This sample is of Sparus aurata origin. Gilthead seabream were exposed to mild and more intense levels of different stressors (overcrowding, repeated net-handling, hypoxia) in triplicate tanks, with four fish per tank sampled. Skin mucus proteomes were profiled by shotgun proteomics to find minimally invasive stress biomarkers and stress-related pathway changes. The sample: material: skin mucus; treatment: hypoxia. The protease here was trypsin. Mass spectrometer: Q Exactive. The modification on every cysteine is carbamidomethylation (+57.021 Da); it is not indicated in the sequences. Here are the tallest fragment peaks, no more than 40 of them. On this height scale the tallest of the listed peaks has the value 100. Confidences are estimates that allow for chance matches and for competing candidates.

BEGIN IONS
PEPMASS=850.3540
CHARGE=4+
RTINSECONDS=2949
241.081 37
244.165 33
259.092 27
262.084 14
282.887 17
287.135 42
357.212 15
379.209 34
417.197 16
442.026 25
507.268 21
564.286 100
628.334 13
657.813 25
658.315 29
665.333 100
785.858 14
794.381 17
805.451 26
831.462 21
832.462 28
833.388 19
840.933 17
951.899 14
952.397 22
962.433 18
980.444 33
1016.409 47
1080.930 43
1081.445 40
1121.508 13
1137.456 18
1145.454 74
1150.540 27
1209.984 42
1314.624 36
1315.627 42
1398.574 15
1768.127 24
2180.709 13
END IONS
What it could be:
1) VKEEEENEDEEQREEEEEEEGETGQFGR | 0.90
Chemical formula: C135H204N38O65
Calculated mass: 3397.3826 Da
Mass error: +1.3 ppm
Intensity explained: 60%
Bonds covered: 11 of 27
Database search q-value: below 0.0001
Protein's organism: Sparus aurata
Measured neutral mass: 3397.387 Da
Order not shown by the fragments: V1-E3, E4-E15, E20-G21, F26-R28
Peak annotations: 241.081 -> internal EE-H2O, 259.092 -> internal EE, 287.135 -> internal TGQ, 357.212 -> b3+, 379.209 -> y3+, 417.197 -> y8-H2O++, 507.268 -> y4+, 564.286 -> y5+, 665.333 -> y6+, 794.381 -> y7+, 833.388 -> y8-H2O+, 951.899 -> b15++, 952.397 -> b15++ M+1, 962.433 -> y9-H2O+, 980.444 -> y9+, 1016.409 -> b16++, 1080.930 -> b17++, 1145.454 -> b18++, 1209.984 -> b19++